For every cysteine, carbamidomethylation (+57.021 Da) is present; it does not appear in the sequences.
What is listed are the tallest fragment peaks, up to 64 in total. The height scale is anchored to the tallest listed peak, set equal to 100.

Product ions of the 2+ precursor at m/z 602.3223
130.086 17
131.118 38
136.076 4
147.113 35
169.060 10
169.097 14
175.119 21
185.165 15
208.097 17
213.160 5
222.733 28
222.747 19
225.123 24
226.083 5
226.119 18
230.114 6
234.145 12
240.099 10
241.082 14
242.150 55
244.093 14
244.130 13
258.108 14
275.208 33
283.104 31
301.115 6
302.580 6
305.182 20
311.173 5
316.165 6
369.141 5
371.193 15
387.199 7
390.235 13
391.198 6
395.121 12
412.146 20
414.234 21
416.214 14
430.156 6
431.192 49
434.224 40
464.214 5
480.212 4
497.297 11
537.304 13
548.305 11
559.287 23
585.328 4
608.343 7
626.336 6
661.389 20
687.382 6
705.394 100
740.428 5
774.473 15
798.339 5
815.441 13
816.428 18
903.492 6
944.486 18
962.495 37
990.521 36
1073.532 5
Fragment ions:
147.113 → y1 +K
275.208 → y2 +K
390.235 → y3 +D
537.304 → y4 +F
608.343 → y5 +A
705.394 → y6 +P
962.495 → y8 +EQ
242.150 → b2 +LQ
371.193 → b3 +E
130.086 → y1-NH3
687.382 → y6-H2O
815.441 → y7-H2O
816.428 → y7-NH3
944.486 → y8-H2O
1073.532 → y9-NH3
225.123 → b2-NH3
316.165 → int PAF
391.198 → int FDK
431.192 → int PAFD
559.287 → int PAFDK
Potential peptides: {"LQEQPAFDKK": 0.99}
Modifications: none
Formula: C54H86N14O17
Monoisotopic mass: 1202.6295 Da
Backbone bonds with an ion: 8 of 9
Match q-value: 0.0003
Order taken from the database: L1-Q2

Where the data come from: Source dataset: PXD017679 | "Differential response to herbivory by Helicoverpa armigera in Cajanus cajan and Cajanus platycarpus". Organism: Cajanus cajan. Recorded for this sample: material: leaf. The sample was digested using trypsin. The instrument in this experiment was Q Exactive HF.